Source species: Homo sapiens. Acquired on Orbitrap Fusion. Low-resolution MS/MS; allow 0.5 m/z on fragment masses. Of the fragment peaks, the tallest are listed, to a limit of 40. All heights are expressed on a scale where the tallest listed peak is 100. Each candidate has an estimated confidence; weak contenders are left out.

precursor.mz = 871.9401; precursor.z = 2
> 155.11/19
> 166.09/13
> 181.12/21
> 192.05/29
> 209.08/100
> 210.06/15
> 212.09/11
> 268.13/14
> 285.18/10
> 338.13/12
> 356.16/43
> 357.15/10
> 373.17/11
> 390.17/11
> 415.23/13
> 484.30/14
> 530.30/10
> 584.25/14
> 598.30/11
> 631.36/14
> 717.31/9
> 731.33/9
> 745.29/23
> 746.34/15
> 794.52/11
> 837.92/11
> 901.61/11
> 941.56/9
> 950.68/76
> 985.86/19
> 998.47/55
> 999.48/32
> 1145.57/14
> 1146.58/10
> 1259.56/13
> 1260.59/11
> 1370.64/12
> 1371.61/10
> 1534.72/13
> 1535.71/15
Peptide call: AHFQNFPNGVTDFIK(+8.01) (99%)
Modifications: a heavy SILAC label on K15; Molecular formula: C75[13C]6H115N19[15N]2O22; Calculated mass: 1741.8668 Da; Precursor mass error: -0.6 ppm; Source protein: Transportin-1 (TNPO1, Q92973); Protein positions: 86-100; Protein's organism: Homo sapiens; Measured neutral mass: 1741.866 Da; Residues whose order the peaks leave open: A1-H2, N8-V10
Explained peaks: {"155.11": "y1 +K(+8.01)", "268.13": "y2 +I", "415.23": "y3 +F", "530.30": "y4 +D", "631.36": "y5 +T", "901.61": "y8 +NGV", "998.47": "y9 +P", "1145.57": "y10 +F", "1259.56": "y11 +N", "1534.72": "y13 +FQ", "209.08": "b2 +AH", "356.16": "b3 +F", "484.30": "b4 +Q", "598.30": "b5 +N", "745.29": "b6 +F", "1370.64": "y12-NH3", "192.05": "b2-NH3", "338.13": "b3-H2O", "181.12": "a2", "717.31": "a6", "357.15": "b3+i", "999.48": "y9+i", "1146.58": "y10+i", "1260.59": "y11+i", "1371.61": "y12-NH3+i", "1535.71": "y13+i"}